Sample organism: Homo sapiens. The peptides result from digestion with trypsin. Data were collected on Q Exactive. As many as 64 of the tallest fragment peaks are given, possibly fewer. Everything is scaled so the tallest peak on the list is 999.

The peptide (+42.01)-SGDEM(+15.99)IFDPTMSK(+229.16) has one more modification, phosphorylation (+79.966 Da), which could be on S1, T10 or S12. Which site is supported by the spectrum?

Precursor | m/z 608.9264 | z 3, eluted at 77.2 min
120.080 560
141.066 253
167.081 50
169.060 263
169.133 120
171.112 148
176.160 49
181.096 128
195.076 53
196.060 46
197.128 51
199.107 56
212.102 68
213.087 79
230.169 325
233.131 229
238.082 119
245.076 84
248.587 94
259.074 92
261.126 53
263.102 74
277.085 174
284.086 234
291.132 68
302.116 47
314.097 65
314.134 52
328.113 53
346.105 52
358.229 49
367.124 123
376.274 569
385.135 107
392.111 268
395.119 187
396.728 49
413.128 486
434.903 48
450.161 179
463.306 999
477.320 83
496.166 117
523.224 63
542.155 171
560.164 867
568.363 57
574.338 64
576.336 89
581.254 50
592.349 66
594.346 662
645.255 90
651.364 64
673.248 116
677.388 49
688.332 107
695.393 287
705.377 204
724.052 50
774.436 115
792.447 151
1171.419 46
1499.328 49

The modification is on S1: (+42.01)-S(+79.97)GDEM(+15.99)IFDPTMSK(+229.16). The assignment to S1 agrees with y5²⁺ at 396.728, y4 at 695.393 and y5 at 792.447, while the assignment to T10 does not. On the basis of y2 at 463.306, y3 at 594.346 and y4 at 695.393, the site that fits is S1, not S12.

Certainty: almost certain
Identified fragments: 376.274 y1 +K(+229.16), 463.306 y2 +S, 594.346 y3 +M, 695.393 y4 +T, 792.447 y5 +P, 396.728 y5²⁺, 576.336 y3-H2O, 677.388 y4-H2O, 774.436 y5-H2O, 169.060 b2-H3PO4, 284.086 b3-H3PO4, 413.128 b4-H3PO4, 560.164 b5-H3PO4, 673.248 b6-H3PO4, 171.112 int. PT-CO, 181.096 int. PT-H2O, 199.107 int. PT, 213.087 int. DP, 233.131 int. M(+15.99)I-CO, 245.076 int. DE, 259.074 int. EM(+15.99)-H2O, 261.126 int. M(+15.99)I, 263.102 int. FD, 277.085 int. EM(+15.99), 314.134 int. DPT, 392.111 int. DEM(+15.99), 523.224 int. M(+15.99)IFD, 120.080 imm. F, 230.169 cleaved tag